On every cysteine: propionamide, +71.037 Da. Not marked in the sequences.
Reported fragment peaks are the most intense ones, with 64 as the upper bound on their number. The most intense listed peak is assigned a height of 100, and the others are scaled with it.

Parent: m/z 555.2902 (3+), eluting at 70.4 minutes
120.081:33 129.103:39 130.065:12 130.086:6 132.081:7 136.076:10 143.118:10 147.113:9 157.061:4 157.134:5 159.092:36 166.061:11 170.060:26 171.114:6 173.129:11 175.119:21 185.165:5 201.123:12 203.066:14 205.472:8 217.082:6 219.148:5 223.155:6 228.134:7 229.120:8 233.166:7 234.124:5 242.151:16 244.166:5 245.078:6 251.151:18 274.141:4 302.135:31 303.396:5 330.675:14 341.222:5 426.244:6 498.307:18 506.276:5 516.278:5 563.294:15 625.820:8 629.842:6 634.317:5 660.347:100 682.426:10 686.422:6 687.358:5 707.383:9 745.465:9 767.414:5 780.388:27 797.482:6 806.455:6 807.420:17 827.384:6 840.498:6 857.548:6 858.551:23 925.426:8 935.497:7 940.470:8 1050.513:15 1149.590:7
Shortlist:
  GAVWTVDEVEFQKR (confidence 99%)
Elemental formula: C75H114N20O23 | Calculated mass: 1662.8366 Da | Share of listed intensity explained: 19% | Backbone bonds with an ion: 8 of 13 | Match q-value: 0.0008 | Measured neutral mass: 1662.849 Da | Order not fixed by the main ion series: G1-V3, E10-K13
Ion assignments:
120.081 33 Imm-F
129.103 39 none
130.065 12 none
130.086 6 none
132.081 7 none
136.076 10 none
143.118 10 none
147.113 9 none
157.061 4 none
157.134 5 none
159.092 36 Imm-W
166.061 11 none
170.060 26 none
171.114 6 none
173.129 11 none
175.119 21 y_1
185.165 5 none
201.123 12 none
203.066 14 none
205.472 8 none
217.082 6 none
219.148 5 none
223.155 6 none
228.134 7 b_3
229.120 8 none
233.166 7 none
234.124 5 none
242.151 16 none
244.166 5 none
245.078 6 none
251.151 18 none
274.141 4 none
302.135 31 none
303.396 5 none
330.675 14 none
341.222 5 none
426.244 6 none
498.307 18 none
506.276 5 none
516.278 5 none
563.294 15 none
625.820 8 y_10++
629.842 6 none
634.317 5 none
660.347 100 none
682.426 10 none
686.422 6 none
687.358 5 none
707.383 9 y_5
745.465 9 none
767.414 5 none
780.388 27 none
797.482 6 none
806.455 6 y_6
807.420 17 none
827.384 6 none
840.498 6 none
857.548 6 none
858.551 23 none
925.426 8 none
935.497 7 y_7
940.470 8 none
1050.513 15 y_8
1149.590 7 y_9

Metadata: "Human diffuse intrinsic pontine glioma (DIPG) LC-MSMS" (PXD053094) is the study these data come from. Sample: Homo sapiens. Sample details: material: anti-Flag immunoprecipitate from whole-cell lysate; extract: Flag affinity pull-down, SDS-PAGE gel bands. The proteins had been digested by trypsin. Fragmentation by HCD; spectra measured on Q Exactive HF.